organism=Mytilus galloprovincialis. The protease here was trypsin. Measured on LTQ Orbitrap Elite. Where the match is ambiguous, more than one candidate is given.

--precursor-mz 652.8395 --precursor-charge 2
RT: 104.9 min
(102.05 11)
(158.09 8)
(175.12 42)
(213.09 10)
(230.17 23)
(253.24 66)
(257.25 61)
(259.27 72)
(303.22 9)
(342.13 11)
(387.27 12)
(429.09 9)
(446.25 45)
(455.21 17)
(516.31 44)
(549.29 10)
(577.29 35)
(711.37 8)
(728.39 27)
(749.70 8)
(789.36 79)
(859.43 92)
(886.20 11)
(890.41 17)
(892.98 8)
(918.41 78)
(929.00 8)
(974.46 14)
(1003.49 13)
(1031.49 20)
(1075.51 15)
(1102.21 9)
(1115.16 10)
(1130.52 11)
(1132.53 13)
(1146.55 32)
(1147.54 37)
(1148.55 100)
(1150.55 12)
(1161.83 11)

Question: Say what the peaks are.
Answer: 102.05 (imm. E); 158.09 (y1-NH3); 175.12 (y1); 213.09 (internal PD); 230.17 (intact tag); 303.22 (a1); 342.13 (internal PDE); 387.27 (y3); 446.25 (b2); 455.21 (internal PDEL); 516.31 (y4); 549.29 (a3); 577.29 (b3); 711.37 (y6-NH3); 728.39 (y6); 789.36 (b5); 859.43 (y7); 890.41 (a6); 918.41 (b6); 974.46 (y8); 1031.49 (b7)

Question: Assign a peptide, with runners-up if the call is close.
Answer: [TMT6plex]-TDMPDELVR
Chance of being right: 99%

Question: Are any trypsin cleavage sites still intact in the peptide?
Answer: None were missed.

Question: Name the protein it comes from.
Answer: Uncharacterized protein (AM593_08280, A0A3L5TT80), residues 264 to 272.

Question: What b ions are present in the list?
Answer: b2, b3, b5, b6 and b7.